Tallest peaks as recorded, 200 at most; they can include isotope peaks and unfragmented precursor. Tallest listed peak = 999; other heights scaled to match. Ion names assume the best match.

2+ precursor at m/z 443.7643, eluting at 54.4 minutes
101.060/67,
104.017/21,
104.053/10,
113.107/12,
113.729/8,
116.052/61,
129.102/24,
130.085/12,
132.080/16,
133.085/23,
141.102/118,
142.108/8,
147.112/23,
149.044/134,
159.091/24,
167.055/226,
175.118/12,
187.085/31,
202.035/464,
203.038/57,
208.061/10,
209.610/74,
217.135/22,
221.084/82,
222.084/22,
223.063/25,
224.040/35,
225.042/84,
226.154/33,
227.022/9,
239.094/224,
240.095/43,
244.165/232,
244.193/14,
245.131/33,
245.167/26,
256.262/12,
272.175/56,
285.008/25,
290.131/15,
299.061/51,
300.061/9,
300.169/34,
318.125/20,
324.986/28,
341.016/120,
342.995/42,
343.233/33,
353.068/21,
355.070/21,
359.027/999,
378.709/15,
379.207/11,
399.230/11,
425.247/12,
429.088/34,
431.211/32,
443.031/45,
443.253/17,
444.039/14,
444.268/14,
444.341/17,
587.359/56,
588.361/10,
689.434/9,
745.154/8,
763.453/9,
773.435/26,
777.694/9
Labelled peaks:
- y1 +K, 147.112
- y2 +P, 244.165
- y3 +V, 343.233
- y5 +MI, 587.359
- y6 +W, 773.435
- b2 +LW, 300.169
- b3 +M, 431.211
- y1-H2O, 129.102
- y1-NH3, 130.085
- y2-H2O, 226.154
- y6-NH3^2, 378.709
- a2, 272.175
- Imm-M, 104.053
- Imm-W, 159.091
- y2 isotope, 245.167
- y6-NH3^2 isotope, 379.207
- y5 isotope, 588.361
Peptide: LWMIVPK [fairly confident]
Formula: C44H71N9O8S; Monoisotopic mass: 885.5146 Da; Bond coverage: 6 of 6; Peptide ends: one end was not made by the enzyme

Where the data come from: Proteolysis was carried out with trypsin. Measurements were performed with Q Exactive HF as the instrument.